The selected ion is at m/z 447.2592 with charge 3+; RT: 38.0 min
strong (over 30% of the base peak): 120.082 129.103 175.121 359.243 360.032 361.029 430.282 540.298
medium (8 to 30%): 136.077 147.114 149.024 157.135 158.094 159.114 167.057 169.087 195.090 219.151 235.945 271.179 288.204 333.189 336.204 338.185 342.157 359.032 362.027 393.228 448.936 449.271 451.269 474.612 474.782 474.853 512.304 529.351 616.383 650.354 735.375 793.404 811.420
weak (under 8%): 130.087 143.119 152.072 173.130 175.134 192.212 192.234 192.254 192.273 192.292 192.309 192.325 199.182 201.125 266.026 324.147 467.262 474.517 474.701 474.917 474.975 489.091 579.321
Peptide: VVHGFPSSVAALR
Confidence: 99%
Modifications: none; Chemical formula: C61H98N18O16; Monoisotopic mass: 1338.7408 Da; Error: +11.1 ppm; Intensity explained: 44%; Cleavages seen: 9 of 12; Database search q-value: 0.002; Protein match: Structure-specific endonuclease subunit SLX1 (SLX1A, Q9BQ83); Residues: 68-80; Protein's organism: Homo sapiens; Precursor neutral mass: 1338.756 Da
Assigned peaks:
120.082  F immonium
158.094  y1-17
175.121  y1
195.090  int. HG
271.179  y2-17
288.204  y2
336.204  b3
342.157  int. HGF
359.243  y3
393.228  b4
430.282  y4
512.304  a5
529.351  y5
540.298  b5
616.383  y6
793.404  b8-18
811.420  b8

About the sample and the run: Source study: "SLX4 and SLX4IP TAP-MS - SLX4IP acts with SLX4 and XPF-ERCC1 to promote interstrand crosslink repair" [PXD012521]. Species of origin: Homo sapiens. Sample conditions: strain: HEK293T; material: cells; treatment: mitomycin C; dose: 100 ng/ml; time: 24 h; extract: tandem affinity purification (streptavidin and S-protein beads). The proteins were cleaved with trypsin. Note that the data were acquired on Q Exactive with HCD fragmentation.